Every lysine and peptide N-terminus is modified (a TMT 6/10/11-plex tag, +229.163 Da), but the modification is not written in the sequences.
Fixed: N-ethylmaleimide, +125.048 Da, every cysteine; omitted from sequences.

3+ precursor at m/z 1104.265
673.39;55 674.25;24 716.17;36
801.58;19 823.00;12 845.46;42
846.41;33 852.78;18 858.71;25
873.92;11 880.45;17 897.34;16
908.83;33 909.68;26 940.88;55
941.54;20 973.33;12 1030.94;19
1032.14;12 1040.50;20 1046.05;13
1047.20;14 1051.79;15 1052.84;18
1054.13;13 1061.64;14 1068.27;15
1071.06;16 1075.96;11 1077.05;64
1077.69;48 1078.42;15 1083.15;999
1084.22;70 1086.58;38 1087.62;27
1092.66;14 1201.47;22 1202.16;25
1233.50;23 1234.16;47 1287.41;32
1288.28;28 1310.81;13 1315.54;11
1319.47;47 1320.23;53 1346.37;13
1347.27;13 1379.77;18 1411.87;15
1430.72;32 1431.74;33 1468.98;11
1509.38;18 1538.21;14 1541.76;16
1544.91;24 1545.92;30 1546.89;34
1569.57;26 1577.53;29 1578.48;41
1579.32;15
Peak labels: nothing assigned
ID: no peptide assigned

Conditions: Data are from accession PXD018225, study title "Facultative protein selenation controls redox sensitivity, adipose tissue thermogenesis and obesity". The analysed material came from Mus musculus. The protease used was trypsin. Fragmentation was carried out by CID, with LTQ Orbitrap Velos as the instrument. Expect fragment mass errors of up to 0.5 m/z.